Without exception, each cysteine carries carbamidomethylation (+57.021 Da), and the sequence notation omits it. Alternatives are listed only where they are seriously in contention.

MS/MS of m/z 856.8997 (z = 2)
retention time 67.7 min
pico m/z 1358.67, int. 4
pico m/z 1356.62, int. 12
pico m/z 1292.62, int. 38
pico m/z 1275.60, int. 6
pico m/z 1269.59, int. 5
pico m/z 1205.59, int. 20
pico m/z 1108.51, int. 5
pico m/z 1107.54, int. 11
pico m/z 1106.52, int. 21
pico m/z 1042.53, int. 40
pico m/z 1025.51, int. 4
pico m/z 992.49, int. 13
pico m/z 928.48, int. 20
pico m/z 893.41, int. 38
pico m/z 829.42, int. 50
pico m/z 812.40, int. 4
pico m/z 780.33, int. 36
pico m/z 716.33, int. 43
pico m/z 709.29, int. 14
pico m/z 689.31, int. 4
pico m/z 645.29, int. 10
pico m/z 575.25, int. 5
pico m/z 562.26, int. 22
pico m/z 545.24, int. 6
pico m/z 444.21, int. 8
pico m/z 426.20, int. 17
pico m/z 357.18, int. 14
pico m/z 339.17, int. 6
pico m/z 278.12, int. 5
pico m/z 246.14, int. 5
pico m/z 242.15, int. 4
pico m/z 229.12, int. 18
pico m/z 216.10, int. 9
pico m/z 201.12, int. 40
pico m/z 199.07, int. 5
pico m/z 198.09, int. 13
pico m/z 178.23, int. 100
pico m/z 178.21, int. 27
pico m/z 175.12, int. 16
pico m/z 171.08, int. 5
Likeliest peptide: DLQSYNVIAM(ox)GSQDR - 99%
Mods: oxidation on M10; Monoisotopic mass: 1711.7835 Da; Intensity explained: 69%; Backbone bonds with an ion: 10 of 14; Precursor neutral mass: 1711.785 Da; Residues the ladder does not order: D1-L2, G11-D14
Peak assignments: 175.12 y1; 201.12 a2; 229.12 b2; 339.17 b3-H2O; 357.18 b3; 426.20 b4-H2O; 444.21 b4; 562.26 y5; 645.29 y6-CH4SO; 709.29 y6; 716.33 y7-CH4SO; 780.33 y7; 829.42 y8-CH4SO; 893.41 y8; 928.48 y9-CH4SO; 992.49 y9; 1042.53 y10-CH4SO; 1106.52 y10; 1205.59 y11-CH4SO; 1269.59 y11; 1292.62 y12-CH4SO; 1356.62 y12

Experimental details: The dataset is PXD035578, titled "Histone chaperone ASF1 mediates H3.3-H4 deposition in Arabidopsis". Derived from Arabidopsis thaliana. Sample details: strain: Col-0; method: IP-MS, 140 min gradient, Orbitrap. Digested with trypsin. Fragmentation | HCD.